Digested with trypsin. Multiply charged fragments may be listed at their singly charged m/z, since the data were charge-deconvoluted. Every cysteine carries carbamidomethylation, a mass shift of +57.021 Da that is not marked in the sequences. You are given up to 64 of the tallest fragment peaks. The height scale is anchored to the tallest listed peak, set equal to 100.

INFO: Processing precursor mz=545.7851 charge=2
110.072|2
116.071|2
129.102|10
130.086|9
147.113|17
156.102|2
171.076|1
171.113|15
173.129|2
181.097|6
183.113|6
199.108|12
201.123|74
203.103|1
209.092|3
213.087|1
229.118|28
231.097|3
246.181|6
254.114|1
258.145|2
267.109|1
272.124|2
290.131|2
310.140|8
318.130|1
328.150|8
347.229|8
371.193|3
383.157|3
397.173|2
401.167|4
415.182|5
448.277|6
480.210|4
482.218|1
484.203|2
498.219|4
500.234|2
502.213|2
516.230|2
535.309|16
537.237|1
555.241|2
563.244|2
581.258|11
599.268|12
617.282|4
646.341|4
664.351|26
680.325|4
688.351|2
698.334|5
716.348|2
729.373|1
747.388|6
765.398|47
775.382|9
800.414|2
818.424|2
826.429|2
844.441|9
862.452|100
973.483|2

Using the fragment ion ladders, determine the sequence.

A neutral mass of 1089.556 Da follows from the precursor at m/z 545.7851 with charge 2+.

Reading from the C-terminal end, the y series starts at water plus a proton (19.018):
y1 147.113: +128.095 = K
y2 246.181: +99.068 = V
y3 347.229: +101.048 = T
y4 448.277: +101.048 = T
y5 535.309: +87.032 = S
y6 664.351: +129.042 = E
y7 765.398: +101.047 = T
y8 862.452: +97.054 = P
Last y ion to MH+: 228.11 = possibly D + L/I, or E + V, or M + P (order not shown)

Combined: <gap 228.11>PTESTTVK. These steps give only the mass of each gap.

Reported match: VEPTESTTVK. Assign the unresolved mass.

VE accounts for the 228.11 gap (calc. 228.111).
Its calculated mass is 1089.555 Da, and the precursor gives 1089.556.

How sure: 99%
Matched peaks: 862.45 (y8), 201.12 (a2), 765.40 (y7), 229.12 (b2), 664.35 (y6), 147.11 (y1), 535.31 (y5), 171.11 (int PT-CO), 199.11 (int PT), 129.10 (y1-H2O), 130.09 (y1-NH3), 844.44 (y8-H2O), 310.14 (int EPT-H2O), 347.23 (y3), 328.15 (int EPT), 181.10 (int PT-H2O), 747.39 (y7-H2O), 246.18 (y2), 448.28 (y4), 415.18 (int PTES), 617.28 (int PTESTT), 646.34 (y6-H2O), 231.10 (int TE), 516.23 (int PTEST), 973.48 (y9-H2O), 213.09 (int TE-H2O), 318.13 (int TES), 203.10 (int TT)